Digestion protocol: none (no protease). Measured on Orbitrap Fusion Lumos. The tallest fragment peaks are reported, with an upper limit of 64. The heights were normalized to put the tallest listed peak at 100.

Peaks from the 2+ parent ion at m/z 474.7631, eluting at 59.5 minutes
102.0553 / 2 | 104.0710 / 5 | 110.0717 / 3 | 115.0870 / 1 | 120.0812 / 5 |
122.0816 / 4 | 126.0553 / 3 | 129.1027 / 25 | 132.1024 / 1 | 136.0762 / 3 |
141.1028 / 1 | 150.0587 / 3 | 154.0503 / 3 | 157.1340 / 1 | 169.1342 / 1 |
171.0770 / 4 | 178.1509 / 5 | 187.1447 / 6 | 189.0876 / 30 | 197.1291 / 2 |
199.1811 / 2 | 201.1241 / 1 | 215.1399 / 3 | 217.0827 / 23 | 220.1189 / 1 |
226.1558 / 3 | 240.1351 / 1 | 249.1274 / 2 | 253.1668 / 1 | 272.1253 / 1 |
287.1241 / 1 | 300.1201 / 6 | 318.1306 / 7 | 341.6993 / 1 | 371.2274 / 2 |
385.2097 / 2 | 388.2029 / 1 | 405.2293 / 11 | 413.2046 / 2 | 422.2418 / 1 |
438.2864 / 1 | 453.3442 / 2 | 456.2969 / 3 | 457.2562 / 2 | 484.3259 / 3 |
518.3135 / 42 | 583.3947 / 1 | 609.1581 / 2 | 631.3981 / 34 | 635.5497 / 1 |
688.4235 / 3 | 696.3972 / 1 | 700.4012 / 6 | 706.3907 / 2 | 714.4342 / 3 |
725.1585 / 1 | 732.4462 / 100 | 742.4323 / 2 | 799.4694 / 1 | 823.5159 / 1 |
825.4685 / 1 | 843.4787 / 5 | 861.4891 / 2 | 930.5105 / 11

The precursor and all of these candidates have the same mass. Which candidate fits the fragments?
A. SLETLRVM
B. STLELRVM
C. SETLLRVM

Choose C, SETLLRVM.

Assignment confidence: high
Identified fragments:
150.0587: y1
249.1274: y2
405.2293: y3
518.3135: y4
631.3981: y5
732.4462: y6
861.4891: y7
217.0827: b2
318.1306: b3
700.4012: b6
799.4694: b7
388.2029: y3-NH3
714.4342: y6-H2O
843.4787: y7-H2O
422.2418: y7-H2O++
300.1201: b3-H2O
413.2046: b4-H2O
341.6993: b6-H2O++
189.0876: a2
187.1447: int. TL-CO
197.1291: int. TL-H2O
215.1399: int. TL
484.3259: int. TLLR
102.0553: imm. E